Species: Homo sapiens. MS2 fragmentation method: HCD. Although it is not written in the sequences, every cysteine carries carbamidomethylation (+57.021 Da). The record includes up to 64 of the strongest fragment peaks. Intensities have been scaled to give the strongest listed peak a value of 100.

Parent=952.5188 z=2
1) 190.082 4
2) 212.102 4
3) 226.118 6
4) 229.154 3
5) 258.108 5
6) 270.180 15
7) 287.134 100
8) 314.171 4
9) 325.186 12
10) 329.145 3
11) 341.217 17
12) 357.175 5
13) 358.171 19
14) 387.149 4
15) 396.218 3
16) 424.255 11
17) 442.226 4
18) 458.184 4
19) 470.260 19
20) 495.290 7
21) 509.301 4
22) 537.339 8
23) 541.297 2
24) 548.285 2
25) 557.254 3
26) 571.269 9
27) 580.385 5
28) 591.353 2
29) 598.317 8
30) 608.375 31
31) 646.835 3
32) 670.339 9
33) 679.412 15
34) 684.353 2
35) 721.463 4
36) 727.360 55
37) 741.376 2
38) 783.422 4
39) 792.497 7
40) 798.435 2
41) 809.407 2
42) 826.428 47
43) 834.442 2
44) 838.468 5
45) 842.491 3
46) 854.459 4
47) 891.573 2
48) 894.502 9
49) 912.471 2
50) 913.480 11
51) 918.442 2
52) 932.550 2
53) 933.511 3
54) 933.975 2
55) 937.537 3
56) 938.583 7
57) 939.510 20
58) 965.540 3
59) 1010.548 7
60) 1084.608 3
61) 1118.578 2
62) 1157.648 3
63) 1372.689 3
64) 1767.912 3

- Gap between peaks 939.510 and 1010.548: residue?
  Gap 71.038: alanine (A), residue mass 71.037.

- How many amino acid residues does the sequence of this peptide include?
  It contains 19 residues.

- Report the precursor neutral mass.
  The calculation (m/z − 1.00728) × 2 returns 1903.023 Da.

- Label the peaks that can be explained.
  {"y3+ +GGG": 190.082, "y4+ +P": 287.134, "y5+ +A": 358.171, "y10+": 894.502, "y11+ +A": 965.540, "b2+ +[Carbamyl]-LL": 270.180, "b3+ +A": 341.217, "b4+ +E": 470.260, "b5+ +Q": 598.317, "b6+ +E": 727.360, "b7+ +V": 826.428, "b8+ +L": 939.510, "b9+ +A": 1010.548, "b7-NH3+": 809.407, "a7+": 798.435, "int(PGG)": 212.102, "int(PQ)": 226.118, "int(EQ)": 258.108, "int(LAE)": 314.171, "int(PQV)": 325.186, "int(AEQ)": 329.145, "int(QEV)": 357.175, "int(EQE)": 387.149, "int(PQVV)": 424.255, "int(LAEQ)": 442.226, "int(AEQE)": 458.184, "int(PQVVL)": 537.339, "int(PQVVLA)": 608.375}

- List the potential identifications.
  - [Carbamyl]-LLAEQEVLAPQVVLAPGGG - fairly high, 90%

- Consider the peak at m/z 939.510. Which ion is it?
  mz=939.510; ion=b8+; description=the first 8 residues (LLAEQEVL), charge 1+